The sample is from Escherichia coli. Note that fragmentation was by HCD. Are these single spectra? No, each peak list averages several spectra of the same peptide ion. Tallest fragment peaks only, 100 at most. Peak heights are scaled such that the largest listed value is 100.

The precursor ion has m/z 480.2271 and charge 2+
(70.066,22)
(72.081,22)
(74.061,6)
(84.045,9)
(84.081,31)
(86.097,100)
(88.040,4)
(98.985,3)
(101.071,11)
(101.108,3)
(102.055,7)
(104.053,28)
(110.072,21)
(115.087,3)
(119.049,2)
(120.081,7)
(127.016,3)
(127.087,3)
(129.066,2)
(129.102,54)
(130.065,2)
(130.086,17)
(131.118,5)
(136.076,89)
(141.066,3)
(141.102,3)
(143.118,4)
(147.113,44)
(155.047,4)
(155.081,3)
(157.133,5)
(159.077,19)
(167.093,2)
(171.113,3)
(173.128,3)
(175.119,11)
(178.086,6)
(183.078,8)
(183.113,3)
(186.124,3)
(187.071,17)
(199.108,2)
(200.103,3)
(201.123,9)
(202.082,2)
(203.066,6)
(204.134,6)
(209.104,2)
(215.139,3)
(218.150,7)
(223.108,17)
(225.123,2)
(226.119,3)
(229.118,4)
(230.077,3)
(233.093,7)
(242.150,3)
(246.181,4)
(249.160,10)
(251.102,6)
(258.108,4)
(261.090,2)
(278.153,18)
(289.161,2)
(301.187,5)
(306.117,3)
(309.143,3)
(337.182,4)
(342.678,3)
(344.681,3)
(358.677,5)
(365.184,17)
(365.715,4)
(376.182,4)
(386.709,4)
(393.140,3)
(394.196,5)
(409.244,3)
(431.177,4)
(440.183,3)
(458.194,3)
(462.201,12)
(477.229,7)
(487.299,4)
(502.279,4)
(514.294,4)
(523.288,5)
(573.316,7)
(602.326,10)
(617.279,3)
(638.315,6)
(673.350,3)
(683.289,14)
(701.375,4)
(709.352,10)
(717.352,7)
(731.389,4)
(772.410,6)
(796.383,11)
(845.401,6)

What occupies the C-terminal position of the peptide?
The residue is lysine (K).

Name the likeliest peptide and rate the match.
YSAN[Deamidated]NYVK (prob. 95%); or YSANN[Deamidated]YVK (prob. 5%)
Same sequence; the site is what is uncertain.

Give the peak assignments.
72.081 is imm(V), 84.081 is imm(K-NH3), 101.108 is imm(K), 129.102 is y1-H2O+, 130.086 is y1-NH3+, 136.076 is imm(Y), 147.113 is y1+, 223.108 is a2+, 233.093 is b2-H2O+, 246.181 is y2+, 251.102 is b2+, 393.140 is internal N[Deamidated]NY, 409.244 is y3+, 523.288 is y4+, 638.315 is y5+, 709.352 is y6+, 796.383 is y7+

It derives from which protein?
Protein YrdA (yrdA, P0A9W9), residues 163 to 170.

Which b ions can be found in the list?
b2.